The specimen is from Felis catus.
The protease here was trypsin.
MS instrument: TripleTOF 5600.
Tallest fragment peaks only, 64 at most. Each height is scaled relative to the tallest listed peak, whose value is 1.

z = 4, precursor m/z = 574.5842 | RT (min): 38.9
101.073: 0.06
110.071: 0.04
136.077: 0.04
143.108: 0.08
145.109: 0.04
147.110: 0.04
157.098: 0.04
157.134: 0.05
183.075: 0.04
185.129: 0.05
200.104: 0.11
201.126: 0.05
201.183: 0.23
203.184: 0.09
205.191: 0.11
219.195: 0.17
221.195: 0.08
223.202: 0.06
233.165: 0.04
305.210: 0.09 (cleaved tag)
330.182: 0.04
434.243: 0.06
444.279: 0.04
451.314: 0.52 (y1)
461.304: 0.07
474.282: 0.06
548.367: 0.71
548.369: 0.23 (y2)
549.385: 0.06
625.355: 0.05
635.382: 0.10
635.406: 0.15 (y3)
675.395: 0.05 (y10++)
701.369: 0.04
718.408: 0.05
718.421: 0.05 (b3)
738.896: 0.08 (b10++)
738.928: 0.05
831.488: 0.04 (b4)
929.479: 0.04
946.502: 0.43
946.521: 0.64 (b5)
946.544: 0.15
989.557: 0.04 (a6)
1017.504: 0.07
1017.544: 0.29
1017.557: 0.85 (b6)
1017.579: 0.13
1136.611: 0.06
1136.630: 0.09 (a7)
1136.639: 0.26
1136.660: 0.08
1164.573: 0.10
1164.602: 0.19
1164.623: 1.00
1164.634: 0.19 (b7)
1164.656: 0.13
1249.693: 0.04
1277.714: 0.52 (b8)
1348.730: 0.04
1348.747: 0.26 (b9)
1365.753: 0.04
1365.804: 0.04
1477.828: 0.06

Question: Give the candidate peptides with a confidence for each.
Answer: [iTRAQ8plex]-RQELDAFLAQALSPK[iTRAQ8plex]
Est. probability: 99%

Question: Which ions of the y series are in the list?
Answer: y1, y2, y3 and y10.

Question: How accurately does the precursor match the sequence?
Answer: The error is -5.7 ppm, given a calculated m/z of 574.5875.

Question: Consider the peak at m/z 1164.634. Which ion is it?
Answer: m/z 1164.634 is labelled b7, which refers to the first 7 residues (RQELDAF), charge 1+.